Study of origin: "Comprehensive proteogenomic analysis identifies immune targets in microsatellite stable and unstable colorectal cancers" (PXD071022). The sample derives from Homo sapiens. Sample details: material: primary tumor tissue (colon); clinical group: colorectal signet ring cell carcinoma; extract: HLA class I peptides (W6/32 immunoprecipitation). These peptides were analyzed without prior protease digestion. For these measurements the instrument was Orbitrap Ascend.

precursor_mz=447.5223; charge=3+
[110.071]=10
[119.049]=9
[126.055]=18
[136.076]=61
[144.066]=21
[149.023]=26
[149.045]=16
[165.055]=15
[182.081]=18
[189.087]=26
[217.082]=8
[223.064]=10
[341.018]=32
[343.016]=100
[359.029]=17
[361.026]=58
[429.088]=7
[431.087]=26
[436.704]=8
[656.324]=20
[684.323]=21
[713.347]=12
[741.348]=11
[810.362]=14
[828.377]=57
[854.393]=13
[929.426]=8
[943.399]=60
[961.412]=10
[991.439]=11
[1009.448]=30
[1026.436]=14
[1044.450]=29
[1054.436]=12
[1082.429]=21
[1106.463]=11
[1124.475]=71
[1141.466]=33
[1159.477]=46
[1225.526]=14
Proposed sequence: DTDARFGHGSDY, 0.90
Elemental formula: C56H77N17O22
Monoisotopic mass: 1339.5429 Da
Bonds covered: 5 of 11
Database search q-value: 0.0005
Observed mass: 1339.545 Da
Order not shown by the fragments: A4-S10
Fragment annotation:
[110.071]=10 imm(H)
[119.049]=9 n/a
[126.055]=18 n/a
[136.076]=61 imm(Y)
[144.066]=21 n/a
[149.023]=26 n/a
[149.045]=16 n/a
[165.055]=15 n/a
[182.081]=18 y1
[189.087]=26 a2
[217.082]=8 b2
[223.064]=10 n/a
[341.018]=32 n/a
[343.016]=100 n/a
[359.029]=17 n/a
[361.026]=58 n/a
[429.088]=7 n/a
[431.087]=26 n/a
[436.704]=8 n/a
[656.324]=20 n/a
[684.323]=21 n/a
[713.347]=12 n/a
[741.348]=11 n/a
[810.362]=14 n/a
[828.377]=57 n/a
[854.393]=13 n/a
[929.426]=8 n/a
[943.399]=60 n/a
[961.412]=10 n/a
[991.439]=11 y9-H2O
[1009.448]=30 y9
[1026.436]=14 b10-H2O
[1044.450]=29 b10
[1054.436]=12 n/a
[1082.429]=21 n/a
[1106.463]=11 y10-H2O
[1124.475]=71 y10
[1141.466]=33 b11-H2O
[1159.477]=46 b11
[1225.526]=14 y11